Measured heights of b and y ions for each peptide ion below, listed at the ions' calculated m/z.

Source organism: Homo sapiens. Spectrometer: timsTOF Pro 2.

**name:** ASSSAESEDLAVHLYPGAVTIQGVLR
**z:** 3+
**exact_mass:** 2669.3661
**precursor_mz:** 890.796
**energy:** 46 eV
peak,mass/charge,int [%],assignment
1,572.352,100,y5
2,786.483,13,y7
3,847.491,79,y16^2+
4,1013.610,50,y10
5,1110.663,68,y11
6,1256.656,11,y24^2+
7,1386.810,12,y13
//

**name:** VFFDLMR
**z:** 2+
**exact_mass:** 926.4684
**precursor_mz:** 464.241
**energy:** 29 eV
peak,mass/charge,int [%],assignment
1,419.243,26,y3
2,509.239,2,b4
3,534.270,55,y4
4,681.339,100,y5
5,828.407,40,y6
//

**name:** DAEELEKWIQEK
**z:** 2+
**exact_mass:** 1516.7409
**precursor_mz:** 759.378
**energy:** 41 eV
peak,mass/charge,int [%],assignment
1,276.155,30,y2
2,316.114,22,b3
3,404.214,100,y3
4,445.157,20,b4
5,517.298,50,y4
6,558.241,38,b5
7,687.283,42,b6
8,703.377,61,y5
9,815.378,17,b7
10,831.472,25,y6
11,960.515,45,y7
12,1001.457,36,b8
13,1073.599,35,y8
14,1114.542,21,b9
15,1202.642,32,y9
16,1242.600,19,b10
17,1331.684,11,y10
18,1371.643,15,b11
19,1402.721,2,y11
//

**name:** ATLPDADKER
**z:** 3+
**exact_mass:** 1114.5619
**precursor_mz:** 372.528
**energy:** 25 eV
peak,mass/charge,int [%],assignment
1,415.704,100,y7^2+
2,432.257,24,y3
3,472.246,48,y8^2+
4,618.321,51,y5
5,733.348,37,y6
6,830.400,53,y7
//

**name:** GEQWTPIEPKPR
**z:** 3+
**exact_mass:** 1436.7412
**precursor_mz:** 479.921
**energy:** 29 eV
peak,mass/charge,int [%],assignment
1,315.130,70,b3
2,370.227,100,y6^2+
3,400.267,47,y3
4,418.753,56,y7^2+
5,469.277,51,y8^2+
6,497.319,39,y4
7,501.209,53,b4
8,626.346,42,y10^2+
9,626.362,55,y5
10,739.446,33,y6
11,836.499,90,y7
12,937.547,36,y8
//